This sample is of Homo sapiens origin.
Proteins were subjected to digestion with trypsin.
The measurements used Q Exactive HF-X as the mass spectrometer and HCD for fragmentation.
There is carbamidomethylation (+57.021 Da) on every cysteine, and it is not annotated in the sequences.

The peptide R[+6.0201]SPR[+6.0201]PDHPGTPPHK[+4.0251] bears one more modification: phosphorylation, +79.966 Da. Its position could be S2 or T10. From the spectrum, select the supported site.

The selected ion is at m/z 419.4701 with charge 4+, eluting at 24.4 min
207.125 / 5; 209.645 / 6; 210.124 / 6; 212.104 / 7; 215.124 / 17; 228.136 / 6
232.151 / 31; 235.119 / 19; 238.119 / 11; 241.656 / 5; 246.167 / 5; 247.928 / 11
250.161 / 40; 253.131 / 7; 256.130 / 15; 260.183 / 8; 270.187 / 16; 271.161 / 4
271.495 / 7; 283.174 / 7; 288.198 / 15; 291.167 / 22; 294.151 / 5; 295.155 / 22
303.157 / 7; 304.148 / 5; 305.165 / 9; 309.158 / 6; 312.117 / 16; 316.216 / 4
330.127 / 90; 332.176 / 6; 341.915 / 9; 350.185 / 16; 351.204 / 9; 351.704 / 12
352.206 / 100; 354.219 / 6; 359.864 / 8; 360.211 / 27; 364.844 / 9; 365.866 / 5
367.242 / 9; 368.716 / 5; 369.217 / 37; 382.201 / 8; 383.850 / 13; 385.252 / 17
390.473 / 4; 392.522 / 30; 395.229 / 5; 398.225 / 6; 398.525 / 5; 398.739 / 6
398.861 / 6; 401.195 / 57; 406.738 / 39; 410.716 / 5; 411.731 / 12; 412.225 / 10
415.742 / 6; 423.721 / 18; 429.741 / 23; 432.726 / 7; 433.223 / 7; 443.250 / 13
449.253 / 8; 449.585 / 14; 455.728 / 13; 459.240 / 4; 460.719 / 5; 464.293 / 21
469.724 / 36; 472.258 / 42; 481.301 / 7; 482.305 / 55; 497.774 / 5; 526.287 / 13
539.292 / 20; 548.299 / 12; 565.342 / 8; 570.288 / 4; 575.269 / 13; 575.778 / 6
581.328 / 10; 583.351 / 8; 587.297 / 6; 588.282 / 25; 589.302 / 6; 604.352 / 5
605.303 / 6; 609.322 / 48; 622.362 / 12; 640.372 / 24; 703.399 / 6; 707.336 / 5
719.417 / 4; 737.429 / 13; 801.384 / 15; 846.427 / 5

Result: site S2, R[+6.0201]S[+79.9663]PR[+6.0201]PDHPGTPPHK[+4.0251]. S2 accounts for b2 at 330.127, y7^2 at 369.217 and b6^2 at 401.195, which T10 cannot do.

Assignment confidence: confident, 99%
Peak labels:
- 352.206: b6-98^2
- 330.127: b2
- 401.195: b6^2
- 482.305: y4
- 609.322: internal PR[+6.0201]PDH
- 369.217: y7^2
- 469.724: b7^2
- 232.151: b2-98
- 360.211: y7-18^2
- 588.282: b10-18^2
- 640.372: y6
- 295.155: b4^2
- 464.293: y4-18
- 235.119: internal HP
- 385.252: y3
- 312.117: b2-18
- 270.187: y2-18
- 801.384: b6
- 288.198: y2
- 256.130: internal PGT
- 737.429: y7
- 622.362: y6-18
- 548.299: b10-98^2
- 238.119: internal PGT-18
- 367.242: y3-18
- 364.844: b9^3
- 260.183: internal PR[+6.0201]
- 449.253: y12^3
- 583.351: y5
- 565.342: y5-18
- 283.174: y5-18^2
- 433.223: internal TPPH
- 589.302: b4
- 587.297: internal PGTPPH
- 398.861: b10^3 isotope
- 703.399: b6-98
- 246.167: b4-98^2
- 241.656: y4^2
- 398.525: b10^3
- 460.719: b7-18^2
- 497.774: b9-98^2
- 207.125: internal HP-28
- 719.417: y7-18